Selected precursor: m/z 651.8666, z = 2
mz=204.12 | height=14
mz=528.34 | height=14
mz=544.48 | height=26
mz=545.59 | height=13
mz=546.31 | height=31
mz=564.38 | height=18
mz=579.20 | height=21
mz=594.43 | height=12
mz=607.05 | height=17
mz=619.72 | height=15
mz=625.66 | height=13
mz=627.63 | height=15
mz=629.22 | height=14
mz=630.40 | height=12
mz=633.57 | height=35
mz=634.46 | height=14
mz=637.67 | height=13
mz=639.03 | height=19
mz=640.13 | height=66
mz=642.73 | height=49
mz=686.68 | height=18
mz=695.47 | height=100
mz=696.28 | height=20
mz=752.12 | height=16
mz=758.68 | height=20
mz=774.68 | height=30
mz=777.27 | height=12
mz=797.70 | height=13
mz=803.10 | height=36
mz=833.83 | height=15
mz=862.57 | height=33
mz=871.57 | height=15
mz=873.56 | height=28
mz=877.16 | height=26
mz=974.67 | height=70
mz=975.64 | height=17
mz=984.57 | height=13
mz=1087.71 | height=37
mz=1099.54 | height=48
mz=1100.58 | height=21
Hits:
1. SQITDIVKVDGK (confident, 99%)
Monoisotopic mass: 1301.7191 Da
Precursor error: -0.3 ppm
Share of listed intensity explained: 38%
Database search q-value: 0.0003
Residues whose order the peaks leave open: S1-Q2, I6-V7, K8-V9, G11-K12
Fragment ions:
- 974.67: y9
- 642.73: prec-H2O++
- 1099.54: b10
- 1087.71: y10
- 546.31: y5
- 873.56: y8
- 544.48: y10++
- 1100.58: b10 isotope
- 758.68: y7
- 975.64: y9 isotope
- 204.12: y2
- 528.34: b5-NH3 or y5-H2O
- 984.57: b9

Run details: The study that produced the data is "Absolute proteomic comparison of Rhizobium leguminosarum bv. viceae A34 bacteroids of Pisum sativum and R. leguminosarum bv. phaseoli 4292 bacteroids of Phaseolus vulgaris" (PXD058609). Experimental condition: material: root nodule bacteroids. Digestion enzyme: trypsin. Instrument: LTQ Orbitrap, CID. MS2 resolution: low (0.5 m/z tolerance).